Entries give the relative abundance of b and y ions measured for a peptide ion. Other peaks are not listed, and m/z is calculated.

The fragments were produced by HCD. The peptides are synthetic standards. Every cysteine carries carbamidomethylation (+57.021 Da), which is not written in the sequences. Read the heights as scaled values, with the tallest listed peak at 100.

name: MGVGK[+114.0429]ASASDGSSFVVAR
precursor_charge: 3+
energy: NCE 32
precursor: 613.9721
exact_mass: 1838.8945
productMz: [175.119, 189.069, 246.156, 288.138, 296.184, 345.224, 444.293, 587.297, 591.361, 658.334, 678.393, 745.366, 748.379, 765.425, 776.889, 816.403, 822.447, 903.435, 937.474, 1024.506, 1095.543, 1182.575, 1253.612]
intensity: [34, 60, 28, 17, 5, 68, 98, 18, 87, 21, 94, 12, 7, 46, 8, 15, 100, 10, 59, 58, 24, 40, 34]
assignment: ["y1", "b2", "y2", "b3", "y5 2+", "y3", "y4", "b5", "y5", "b6", "y6", "b7", "y14 2+", "y7", "y15 2+", "b8", "y8", "b9", "y9", "y10", "y11", "y12", "y13"]

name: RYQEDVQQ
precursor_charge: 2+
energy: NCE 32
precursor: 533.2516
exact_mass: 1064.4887
productMz: [147.076, 275.135, 289.140, 320.172, 346.654, 448.230, 577.273, 692.300, 791.368, 919.427]
intensity: [34, 4, 2, 3, 4, 8, 6, 100, 42, 39]
assignment: ["y1", "y2", "b4 2+", "b2", "b5 2+", "b3", "b4", "b5", "b6", "b7"]

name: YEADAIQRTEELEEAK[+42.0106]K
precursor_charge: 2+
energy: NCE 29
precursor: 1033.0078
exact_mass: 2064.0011
productMz: [147.113, 293.113, 317.218, 364.150, 388.255, 479.177, 517.298, 646.341, 653.799, 701.862, 710.341, 758.404, 759.425, 774.862, 793.923, 839.384, 851.436, 886.955, 888.467, 947.458, 951.476, 959.955, 1017.510, 1048.506, 1118.558, 1177.548, 1274.659, 1306.591, 1402.717, 1419.675, 1548.718, 1677.760, 1748.797, 1918.903]
intensity: [29, 17, 85, 3, 52, 5, 41, 26, 10, 4, 4, 3, 20, 16, 100, 3, 11, 55, 11, 11, 4, 4, 4, 4, 4, 18, 10, 37, 5, 25, 38, 35, 38, 10]
assignment: ["y1", "b2", "y2", "b3", "y3", "b4", "y4", "y5", "b11 2+", "y11 2+", "b12 2+", "y12 2+", "y6", "b13 2+", "y13 2+", "b14 2+", "y14 2+", "y15 2+", "y7", "b8", "y16 2+", "b16 2+", "y8", "b9", "y9", "b10", "y10", "b11", "y11", "b12", "b13", "b14", "b15", "b16"]

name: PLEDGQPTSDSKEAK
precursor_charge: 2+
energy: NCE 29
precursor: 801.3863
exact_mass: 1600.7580
productMz: [147.113, 211.144, 218.150, 340.187, 347.193, 455.214, 475.287, 481.743, 512.235, 562.320, 631.797, 640.294, 677.346, 692.815, 696.318, 728.334, 737.346, 752.860, 764.378, 865.426, 962.479, 1040.453, 1090.537, 1147.559, 1255.580, 1262.586, 1384.623, 1391.629, 1455.660, 1504.713]
intensity: [4, 22, 10, 22, 6, 27, 2, 2, 4, 16, 2, 27, 4, 4, 12, 6, 4, 8, 8, 4, 100, 4, 4, 20, 2, 16, 4, 16, 2, 2]
assignment: ["y1", "b2", "y2", "b3", "y3", "b4", "y4", "y9 2+", "b5", "y5", "y12 2+", "b6", "y6", "b13 2+", "y13 2+", "b14 2+", "b7", "y14 2+", "y7", "y8", "y9", "b10", "y10", "y11", "b12", "y12", "b13", "y13", "b14", "y14"]

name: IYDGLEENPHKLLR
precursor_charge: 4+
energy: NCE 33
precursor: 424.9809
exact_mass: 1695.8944
productMz: [175.119, 277.155, 288.203, 333.724, 382.250, 392.182, 401.287, 439.272, 449.203, 503.793, 529.382, 562.287, 568.315, 624.857, 653.367, 666.441, 710.881, 763.494, 877.537, 1006.579, 1135.622]
intensity: [24, 10, 14, 2, 5, 5, 25, 100, 14, 4, 2, 3, 15, 6, 13, 2, 9, 4, 43, 6, 5]
assignment: ["y1", "b2", "y2", "y5 2+", "y6 2+", "b3", "y3", "y7 2+", "b4", "y8 2+", "y4", "b5", "y9 2+", "y10 2+", "y11 2+", "y5", "y12 2+", "y6", "y7", "y8", "y9"]

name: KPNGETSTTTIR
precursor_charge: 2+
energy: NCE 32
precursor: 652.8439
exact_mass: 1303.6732
productMz: [175.119, 226.155, 288.203, 340.198, 389.251, 490.298, 526.262, 588.796, 591.346, 627.310, 678.378, 714.342, 779.426, 815.389, 908.468, 965.490, 1017.485, 1079.533, 1130.569, 1176.585]
intensity: [20, 24, 2, 5, 2, 3, 8, 81, 8, 2, 17, 2, 38, 3, 10, 53, 6, 72, 4, 100]
assignment: ["y1", "b2", "y2", "b3", "y3", "y4", "b5", "y11 2+", "y5", "b6", "y6", "b7", "y7", "b8", "y8", "y9", "b10", "y10", "b11", "y11"]

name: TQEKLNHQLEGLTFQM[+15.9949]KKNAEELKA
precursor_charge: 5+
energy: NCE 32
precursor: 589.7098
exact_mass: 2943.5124
productMz: [218.150, 230.114, 331.234, 359.156, 426.222, 426.886, 460.277, 484.922, 487.251, 490.251, 515.798, 518.605, 546.793, 547.286, 556.299, 575.306, 589.319, 611.315, 618.321, 639.826, 653.345, 656.015, 660.356, 696.367, 714.378, 726.879, 746.891, 777.403, 851.437, 862.456, 902.494]
intensity: [29, 29, 14, 7, 8, 6, 10, 8, 6, 19, 5, 7, 13, 6, 5, 6, 100, 13, 5, 47, 15, 6, 11, 23, 13, 22, 21, 18, 13, 10, 8]
assignment: ["y2", "b2", "y3", "b3", "b7 2+", "b11 3+", "y4", "y12 3+", "b4", "b8 2+", "y9 2+", "y13 3+", "b9 2+", "b14 3+", "y14 3+", "y15 3+", "y5", "b10 2+", "y16 3+", "b11 2+", "y11 2+", "y17 3+", "y6", "b12 2+", "b6", "y12 2+", "b13 2+", "y13 2+", "b7", "y15 2+", "y8"]

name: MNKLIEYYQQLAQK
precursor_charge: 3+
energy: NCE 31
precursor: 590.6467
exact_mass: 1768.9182
productMz: [147.113, 275.171, 294.179, 346.208, 358.208, 365.202, 374.186, 439.740, 446.733, 459.293, 487.270, 521.272, 528.265, 587.351, 592.294, 600.354, 656.324, 712.866, 715.410, 729.396, 748.384, 878.473, 892.460, 1041.536, 1055.523, 1170.579, 1183.582, 1311.640]
intensity: [31, 20, 1, 58, 7, 4, 14, 13, 7, 50, 22, 4, 3, 77, 5, 27, 8, 2, 89, 75, 1, 43, 100, 12, 22, 3, 5, 2]
assignment: ["y1", "y2", "y5 2+", "y3", "y6 2+", "b6 2+", "b3", "y7 2+", "b7 2+", "y4", "b4", "y8 2+", "b8 2+", "y5", "b9 2+", "b5", "b10 2+", "b11 2+", "y6", "b6", "b12 2+", "y7", "b7", "y8", "b8", "y9", "b9", "b10"]

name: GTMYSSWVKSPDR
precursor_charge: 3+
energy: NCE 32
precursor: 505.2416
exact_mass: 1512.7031
productMz: [159.076, 175.119, 290.117, 301.666, 351.201, 387.199, 444.240, 474.231, 487.756, 531.272, 602.326, 612.804, 678.324, 701.394, 887.473, 974.505, 1061.537, 1224.572]
intensity: [23, 28, 1, 4, 3, 18, 17, 54, 26, 70, 66, 100, 40, 40, 12, 10, 14, 2]
assignment: ["b2", "y1", "b3", "y5 2+", "y6 2+", "y3", "y7 2+", "y4", "y8 2+", "y9 2+", "y5", "y10 2+", "y11 2+", "y6", "y7", "y8", "y9", "b11"]